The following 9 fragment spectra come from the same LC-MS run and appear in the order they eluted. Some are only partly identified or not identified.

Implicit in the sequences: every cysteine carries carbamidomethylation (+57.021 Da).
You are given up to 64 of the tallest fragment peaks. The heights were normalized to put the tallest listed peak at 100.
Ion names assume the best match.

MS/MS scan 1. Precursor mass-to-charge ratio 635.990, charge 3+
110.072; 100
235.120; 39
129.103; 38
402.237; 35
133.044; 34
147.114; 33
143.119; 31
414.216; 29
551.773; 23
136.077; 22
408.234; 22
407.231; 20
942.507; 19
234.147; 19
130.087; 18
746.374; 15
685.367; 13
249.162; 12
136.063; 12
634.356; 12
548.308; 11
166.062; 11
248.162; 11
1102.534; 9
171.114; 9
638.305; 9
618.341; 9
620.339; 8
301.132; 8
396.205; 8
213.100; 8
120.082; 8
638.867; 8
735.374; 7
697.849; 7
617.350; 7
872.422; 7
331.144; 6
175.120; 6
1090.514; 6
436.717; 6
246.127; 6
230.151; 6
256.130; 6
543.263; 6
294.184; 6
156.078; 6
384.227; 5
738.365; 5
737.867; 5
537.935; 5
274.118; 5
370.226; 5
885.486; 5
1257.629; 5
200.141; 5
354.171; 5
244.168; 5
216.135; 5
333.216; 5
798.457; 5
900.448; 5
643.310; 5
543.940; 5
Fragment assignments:
mz,ion
147.114,y1
248.162,y2
402.237,y4
620.339,y6
735.374,y7
436.717,y8^2
1257.629,y12
697.849,y13^2
746.374,y14^2
414.216,b3
643.310,b11^2
129.103,y1-H2O
130.087,y1-NH3
230.151,y2-H2O
384.227,y4-H2O
737.867,y14-NH3^2
396.205,b3-H2O
249.162,a2
235.120,int HP
256.130,int PGT
301.132,int YH
110.072,imm(H)
120.082,imm(F)
136.077,imm(Y)
738.365,y14-NH3^2 M+1
Assignment: IYHPHASINHDAFPGTK via the M+1 peak
Probability: 99%

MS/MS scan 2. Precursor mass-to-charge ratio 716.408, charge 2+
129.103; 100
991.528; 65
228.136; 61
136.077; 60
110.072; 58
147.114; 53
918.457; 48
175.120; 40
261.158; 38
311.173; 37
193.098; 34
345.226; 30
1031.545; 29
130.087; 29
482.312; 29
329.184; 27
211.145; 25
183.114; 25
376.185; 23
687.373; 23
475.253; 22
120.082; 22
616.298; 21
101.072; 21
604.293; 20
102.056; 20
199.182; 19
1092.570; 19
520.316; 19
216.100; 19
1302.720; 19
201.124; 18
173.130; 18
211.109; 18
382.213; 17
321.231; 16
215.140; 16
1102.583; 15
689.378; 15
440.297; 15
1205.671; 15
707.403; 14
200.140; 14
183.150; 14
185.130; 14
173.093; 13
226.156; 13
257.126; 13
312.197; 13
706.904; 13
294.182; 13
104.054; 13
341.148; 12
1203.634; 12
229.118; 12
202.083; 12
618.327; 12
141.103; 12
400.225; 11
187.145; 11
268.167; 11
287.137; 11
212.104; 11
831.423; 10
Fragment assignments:
mz,ion
175.120,y1
345.226,y3
618.327,y6
991.528,y9
1092.570,y10
1205.671,y11
1302.720,y12
226.156,b2
440.297,b4
321.231,b3-H2O
520.316,b5-NH3
706.904,precursor-H2O^2
707.403,precursor-NH3^2
136.077,imm(Y)
Assignment: KPLTPYLGTDGLR via the M+1 peak
Probability: 99%

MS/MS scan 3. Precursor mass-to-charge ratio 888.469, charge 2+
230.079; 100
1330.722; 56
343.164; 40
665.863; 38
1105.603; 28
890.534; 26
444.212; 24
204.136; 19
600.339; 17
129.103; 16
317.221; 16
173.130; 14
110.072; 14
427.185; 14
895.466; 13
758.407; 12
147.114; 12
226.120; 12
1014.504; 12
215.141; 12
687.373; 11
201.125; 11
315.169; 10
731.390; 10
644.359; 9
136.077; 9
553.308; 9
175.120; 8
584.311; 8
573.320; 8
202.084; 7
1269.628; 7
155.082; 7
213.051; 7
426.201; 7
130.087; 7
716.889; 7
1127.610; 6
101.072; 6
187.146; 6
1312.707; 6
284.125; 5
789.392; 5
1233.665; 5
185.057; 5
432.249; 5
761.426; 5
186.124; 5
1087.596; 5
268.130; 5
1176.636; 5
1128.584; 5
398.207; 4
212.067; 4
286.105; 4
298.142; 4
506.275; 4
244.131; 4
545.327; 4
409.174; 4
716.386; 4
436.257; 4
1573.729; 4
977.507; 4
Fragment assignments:
mz,ion
147.114,y1
204.136,y2
317.221,y3
432.249,y4
600.339,y6
687.373,y7
758.407,y8
895.466,y9
1105.603,y11
553.308,y11^2
1176.636,y12
1233.665,y13
1330.722,y14
665.863,y14^2
716.386,y15^2
230.079,b2
343.164,b3
444.212,b4
129.103,y1-H2O
130.087,y1-NH3
186.124,y2-H2O
1087.596,y11-H2O
1312.707,y14-H2O
212.067,b2-H2O
213.051,b2-NH3
426.201,b4-H2O
427.185,b4-NH3
202.084,a2
315.169,a3
155.082,int PG
187.146,int LT-CO
215.141,int LT
226.120,int PGA
284.125,int PAD
436.257,int PGAPL
506.275,int PLHAS
573.320,int PGAPLH
110.072,imm(H)
716.889,y15^2 M+1
Assignment: DNLTPGAPLHASPADLGK via the M+2 peak
Probability: 99%

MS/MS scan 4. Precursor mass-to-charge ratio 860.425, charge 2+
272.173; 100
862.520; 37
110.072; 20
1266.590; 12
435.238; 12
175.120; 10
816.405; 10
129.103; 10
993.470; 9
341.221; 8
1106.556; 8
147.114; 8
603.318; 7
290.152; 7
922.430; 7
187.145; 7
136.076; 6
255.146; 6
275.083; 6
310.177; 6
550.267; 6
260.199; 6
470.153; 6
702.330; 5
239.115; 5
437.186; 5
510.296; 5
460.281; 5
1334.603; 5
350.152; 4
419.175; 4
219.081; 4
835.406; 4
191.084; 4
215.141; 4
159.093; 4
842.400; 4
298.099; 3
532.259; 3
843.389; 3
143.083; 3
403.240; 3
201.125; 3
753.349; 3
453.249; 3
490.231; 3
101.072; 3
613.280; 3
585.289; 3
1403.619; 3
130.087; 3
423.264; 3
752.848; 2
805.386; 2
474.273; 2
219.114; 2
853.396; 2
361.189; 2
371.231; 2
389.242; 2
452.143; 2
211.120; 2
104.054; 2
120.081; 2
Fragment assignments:
mz,ion
175.120,y1
272.173,y2
435.238,y3
550.267,y4
835.406,y7
922.430,y8
993.470,y9
1106.556,y10
1266.590,y11
702.330,y12^2
752.848,y13^2
215.141,b2
453.249,b4
613.280,b5
585.289,b11^2
255.146,y2-NH3
532.259,y4-H2O
187.145,a2
211.120,int TH-CO
239.115,int TH
298.099,int HC
110.072,imm(H)
136.076,imm(Y)
753.349,y13^2 M+1
Assignment: TLTHCLASGLDDYPR via the M+1 peak
Probability: 90%

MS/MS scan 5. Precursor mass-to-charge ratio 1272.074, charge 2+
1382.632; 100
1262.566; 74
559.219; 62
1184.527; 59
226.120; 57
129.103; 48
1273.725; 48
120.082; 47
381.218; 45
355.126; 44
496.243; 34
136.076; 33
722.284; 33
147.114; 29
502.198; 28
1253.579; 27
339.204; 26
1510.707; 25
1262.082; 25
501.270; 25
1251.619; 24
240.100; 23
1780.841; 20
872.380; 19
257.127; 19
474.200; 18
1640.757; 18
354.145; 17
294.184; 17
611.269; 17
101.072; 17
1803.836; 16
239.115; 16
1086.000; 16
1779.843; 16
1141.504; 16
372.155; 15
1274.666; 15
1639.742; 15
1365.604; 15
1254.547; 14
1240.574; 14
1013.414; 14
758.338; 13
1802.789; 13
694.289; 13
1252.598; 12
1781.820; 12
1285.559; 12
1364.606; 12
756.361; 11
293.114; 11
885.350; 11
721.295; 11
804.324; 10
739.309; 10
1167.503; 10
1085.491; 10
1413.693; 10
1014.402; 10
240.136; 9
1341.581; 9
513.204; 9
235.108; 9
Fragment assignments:
mz,ion
147.114,y1
294.184,y2
381.218,y3
496.243,y4
611.269,y5
758.338,y6
872.380,y7
1184.527,y10
1285.559,y11
1382.632,y12
1510.707,y13
1639.742,y14
1802.789,y15
1085.491,y18^2
257.127,b2
372.155,b3
739.309,b6
129.103,y1-H2O
1167.503,y10-NH3
1364.606,y12-H2O
1365.604,y12-NH3
239.115,b2-H2O
240.100,b2-NH3
354.145,b3-H2O
355.126,b3-NH3
502.198,b4-NH3
559.219,b5-NH3
721.295,b6-H2O
722.284,b6-NH3
885.350,b7-NH3
1013.414,b8-H2O
1014.402,b8-NH3
1141.504,b9-H2O
101.072,a1
1262.082,precursor-H2O^2
1262.566,precursor-NH3^2
235.108,int SF
293.114,int YE
120.082,imm(F)
136.076,imm(Y)
1086.000,y18^2 M+1
1640.757,y14 M+1
Assignment: QQDFGYYEKPTPSQNFDDSFK via the M+2 peak
Probability: 99%

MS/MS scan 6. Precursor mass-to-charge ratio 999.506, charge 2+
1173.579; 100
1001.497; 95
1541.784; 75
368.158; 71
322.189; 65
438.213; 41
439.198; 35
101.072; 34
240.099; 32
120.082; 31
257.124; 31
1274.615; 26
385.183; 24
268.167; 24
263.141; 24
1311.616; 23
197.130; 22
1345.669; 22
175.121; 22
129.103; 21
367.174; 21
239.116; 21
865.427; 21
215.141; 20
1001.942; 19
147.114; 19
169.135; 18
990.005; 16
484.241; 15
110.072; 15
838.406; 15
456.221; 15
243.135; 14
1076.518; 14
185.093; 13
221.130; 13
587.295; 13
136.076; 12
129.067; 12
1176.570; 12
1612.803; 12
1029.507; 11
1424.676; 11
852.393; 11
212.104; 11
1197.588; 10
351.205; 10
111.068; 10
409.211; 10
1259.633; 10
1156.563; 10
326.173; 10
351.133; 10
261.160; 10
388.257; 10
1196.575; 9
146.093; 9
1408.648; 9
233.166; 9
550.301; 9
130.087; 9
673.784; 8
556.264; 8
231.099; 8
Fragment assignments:
mz,ion
175.121,y1
322.189,y2
550.301,y4
865.427,y7
1076.518,y9
1173.579,y10
587.295,y10^2
1274.615,y11
1345.669,y12
1541.784,y14
1612.803,y15
257.124,b2
385.183,b3
456.221,b4
1156.563,y10-NH3
239.116,b2-H2O
240.099,b2-NH3
367.174,b3-H2O
368.158,b3-NH3
438.213,b4-H2O
439.198,b4-NH3
1001.497,b10-NH3
101.072,a1
990.005,precursor-H2O^2
169.135,int PV-CO
185.093,int PS
197.130,int PV
212.104,int PN
268.167,int APV
120.082,imm(F)
Assignment: QQQAPVATPPNPSMIDFR via the M+1 peak
Probability: 99%

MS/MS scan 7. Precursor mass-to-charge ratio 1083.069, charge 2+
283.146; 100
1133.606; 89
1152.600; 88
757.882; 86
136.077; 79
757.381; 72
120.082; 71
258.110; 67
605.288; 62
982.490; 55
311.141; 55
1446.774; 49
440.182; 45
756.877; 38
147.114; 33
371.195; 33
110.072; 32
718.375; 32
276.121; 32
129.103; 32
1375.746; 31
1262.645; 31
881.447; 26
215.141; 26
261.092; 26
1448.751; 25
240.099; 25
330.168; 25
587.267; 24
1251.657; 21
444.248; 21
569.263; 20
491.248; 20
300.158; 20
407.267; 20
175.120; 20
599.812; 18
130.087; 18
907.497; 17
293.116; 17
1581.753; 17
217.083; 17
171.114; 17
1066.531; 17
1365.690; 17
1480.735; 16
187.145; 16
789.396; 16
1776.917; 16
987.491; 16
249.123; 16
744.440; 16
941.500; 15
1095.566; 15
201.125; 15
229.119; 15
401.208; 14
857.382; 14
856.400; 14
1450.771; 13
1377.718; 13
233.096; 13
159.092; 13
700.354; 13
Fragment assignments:
mz,ion
147.114,y1
407.267,y3
744.440,y6
907.497,y7
1133.606,y9
1262.645,y10
1375.746,y11
1446.774,y12
276.121,b3
605.288,b6
718.375,b7
789.396,b8
129.103,y1-H2O
130.087,y1-NH3
258.110,b3-H2O
371.195,b4-H2O
587.267,b6-H2O
700.354,b7-H2O
300.158,int DIA
330.168,int LTD
401.208,int TDIA
110.072,imm(H)
120.082,imm(F)
136.077,imm(Y)
Assignment: SSTLTDIALEPEYHSIFIK via the M+1 peak
Probability: 99%

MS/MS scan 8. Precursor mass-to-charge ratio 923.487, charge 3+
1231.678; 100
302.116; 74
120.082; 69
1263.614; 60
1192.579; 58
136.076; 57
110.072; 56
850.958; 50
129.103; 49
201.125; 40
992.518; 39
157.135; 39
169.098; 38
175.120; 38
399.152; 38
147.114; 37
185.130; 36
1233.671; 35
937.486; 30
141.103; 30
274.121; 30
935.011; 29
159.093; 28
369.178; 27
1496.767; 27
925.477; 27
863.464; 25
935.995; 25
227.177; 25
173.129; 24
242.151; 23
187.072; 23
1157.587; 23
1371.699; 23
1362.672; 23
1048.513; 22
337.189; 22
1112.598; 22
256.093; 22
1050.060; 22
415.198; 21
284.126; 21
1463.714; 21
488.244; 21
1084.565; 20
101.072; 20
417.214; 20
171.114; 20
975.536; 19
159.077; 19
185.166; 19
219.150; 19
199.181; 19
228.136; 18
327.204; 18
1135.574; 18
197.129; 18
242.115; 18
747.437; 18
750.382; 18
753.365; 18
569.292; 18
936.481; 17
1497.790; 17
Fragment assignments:
mz,ion
175.120,y1
750.382,y6
863.464,y7
1231.678,y11
1496.767,y13
935.995,y16^2
992.518,y17^2
1084.565,y19^2
185.130,b2
1157.587,b11
157.135,a2
101.072,imm(Q)
110.072,imm(H)
120.082,imm(F)
Assignment: LADNGQAILCTIHQPSAILLAEFDR via the M+2 peak
Probability: 80%
Competing matches: LADN[Deamidated]GQAILCTIHQPSAILLAEFDR via the M+1 peak, probability 5%

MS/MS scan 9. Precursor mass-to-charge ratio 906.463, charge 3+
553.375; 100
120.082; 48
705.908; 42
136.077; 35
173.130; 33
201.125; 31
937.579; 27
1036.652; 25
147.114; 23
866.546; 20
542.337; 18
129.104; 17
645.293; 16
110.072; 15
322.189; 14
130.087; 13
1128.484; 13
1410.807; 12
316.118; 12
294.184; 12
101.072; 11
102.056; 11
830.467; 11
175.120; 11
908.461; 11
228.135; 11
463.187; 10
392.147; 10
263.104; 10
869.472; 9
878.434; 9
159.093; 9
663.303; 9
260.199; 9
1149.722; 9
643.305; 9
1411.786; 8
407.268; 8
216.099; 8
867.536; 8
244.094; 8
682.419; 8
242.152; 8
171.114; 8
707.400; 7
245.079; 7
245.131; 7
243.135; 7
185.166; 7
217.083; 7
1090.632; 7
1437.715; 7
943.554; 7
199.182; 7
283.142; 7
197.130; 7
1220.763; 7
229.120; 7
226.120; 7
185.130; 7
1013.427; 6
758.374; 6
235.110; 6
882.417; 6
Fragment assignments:
mz,ion
147.114,y1
260.199,y2
542.337,y5
1410.807,y13
705.908,y13^2
229.120,b2
129.104,y1-H2O
130.087,y1-NH3
201.125,a2
283.142,int PQG
101.072,imm(Q)
102.056,imm(E)
120.082,imm(F)
136.077,imm(Y)
Assignment: LN[Deamidated]ENTDDEVYIPPFSVDLLPQGIK
Probability: 30%
Competing matches: LNEN[Deamidated]TDDEVYIPPFSVDLLPQGIK, probability 25%

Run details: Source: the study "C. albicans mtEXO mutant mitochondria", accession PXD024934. Biological source: Candida albicans. The sample: material: isolated mitochondria; extract: FASP trypsin digest. Protease: trypsin. Instrument: LTQ Orbitrap Elite; fragmentation: HCD.